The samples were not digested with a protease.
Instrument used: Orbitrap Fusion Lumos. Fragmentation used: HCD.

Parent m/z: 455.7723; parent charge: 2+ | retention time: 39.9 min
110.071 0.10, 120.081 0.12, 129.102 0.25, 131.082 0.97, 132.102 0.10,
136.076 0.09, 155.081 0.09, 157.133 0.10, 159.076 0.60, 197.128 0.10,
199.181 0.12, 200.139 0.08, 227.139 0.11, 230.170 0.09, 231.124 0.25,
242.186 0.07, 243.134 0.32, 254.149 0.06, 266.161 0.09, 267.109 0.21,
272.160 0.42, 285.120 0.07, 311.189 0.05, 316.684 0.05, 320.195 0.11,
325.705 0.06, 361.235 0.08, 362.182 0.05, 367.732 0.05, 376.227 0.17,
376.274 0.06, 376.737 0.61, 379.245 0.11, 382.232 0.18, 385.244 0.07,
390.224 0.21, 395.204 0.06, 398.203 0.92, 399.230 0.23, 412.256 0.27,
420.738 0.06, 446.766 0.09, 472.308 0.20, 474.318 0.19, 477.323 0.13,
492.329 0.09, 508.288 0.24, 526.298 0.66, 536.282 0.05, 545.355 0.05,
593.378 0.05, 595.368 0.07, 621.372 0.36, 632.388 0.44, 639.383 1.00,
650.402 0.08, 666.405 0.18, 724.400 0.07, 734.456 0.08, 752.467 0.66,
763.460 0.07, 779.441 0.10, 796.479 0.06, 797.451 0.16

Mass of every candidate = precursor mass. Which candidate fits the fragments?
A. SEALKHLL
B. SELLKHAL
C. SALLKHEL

Answer: C
Looking at matched b and y ions, we get 4 for A, 4 for B and 15 for C.

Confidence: very high
Peak assignments: {"imm(H)": 110.071, "a2": 131.082, "y1": 132.102, "b2": 159.076, "internal LK": 242.186, "y2-H2O": 243.134, "b3-H2O": 254.149, "internal KH": 266.161, "internal HE": 267.109, "b3": 272.160, "y5-H2O++": 311.189, "y5++": 320.195, "b6++": 325.705, "y6-H2O++": 367.732, "y6++": 376.737, "internal LKH": 379.245, "b4": 385.244, "b7++": 390.224, "internal KHE": 395.204, "y3": 398.203, "y7++": 412.256, "parent-H2O++": 446.766, "internal LLKH": 492.329, "y4-H2O": 508.288, "y4": 526.298, "y5-H2O": 621.372, "b6-H2O": 632.388, "y5": 639.383, "b6": 650.402, "y6-H2O": 734.456, "y6": 752.467, "b7": 779.441}